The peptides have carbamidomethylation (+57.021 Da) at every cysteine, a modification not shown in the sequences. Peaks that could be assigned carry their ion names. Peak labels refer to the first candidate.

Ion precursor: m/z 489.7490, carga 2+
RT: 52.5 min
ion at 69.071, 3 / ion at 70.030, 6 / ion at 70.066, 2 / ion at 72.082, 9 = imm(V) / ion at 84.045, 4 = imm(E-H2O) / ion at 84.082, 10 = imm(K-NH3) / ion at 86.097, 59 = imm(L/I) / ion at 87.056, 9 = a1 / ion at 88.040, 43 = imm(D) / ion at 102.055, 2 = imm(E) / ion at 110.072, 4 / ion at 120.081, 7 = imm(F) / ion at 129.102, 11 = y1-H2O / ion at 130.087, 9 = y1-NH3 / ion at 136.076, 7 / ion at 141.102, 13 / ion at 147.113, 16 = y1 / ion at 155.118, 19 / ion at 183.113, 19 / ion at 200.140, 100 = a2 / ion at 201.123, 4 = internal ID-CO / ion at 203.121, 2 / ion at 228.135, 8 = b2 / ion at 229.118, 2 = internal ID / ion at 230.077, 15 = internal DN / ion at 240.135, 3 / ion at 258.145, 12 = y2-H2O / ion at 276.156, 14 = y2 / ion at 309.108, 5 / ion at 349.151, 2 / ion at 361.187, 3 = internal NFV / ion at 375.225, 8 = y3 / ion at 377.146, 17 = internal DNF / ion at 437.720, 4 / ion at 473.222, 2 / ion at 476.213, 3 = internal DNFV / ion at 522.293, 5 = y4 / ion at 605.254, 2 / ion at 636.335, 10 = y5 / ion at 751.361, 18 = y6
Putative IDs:
1) NIDNFVEK (almost certain)
Calculated monoisotopic mass: 977.4818 Da
Precursor mass error: +1.7 ppm
Matched intensity: 82%
Bond coverage: 6 of 7
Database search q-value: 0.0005
Measured neutral mass: 977.483 Da
Order taken from the database: N1-I2

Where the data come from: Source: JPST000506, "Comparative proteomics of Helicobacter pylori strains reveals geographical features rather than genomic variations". Experimental condition: organism: Helicobacter pylori. The digestion used trypsin.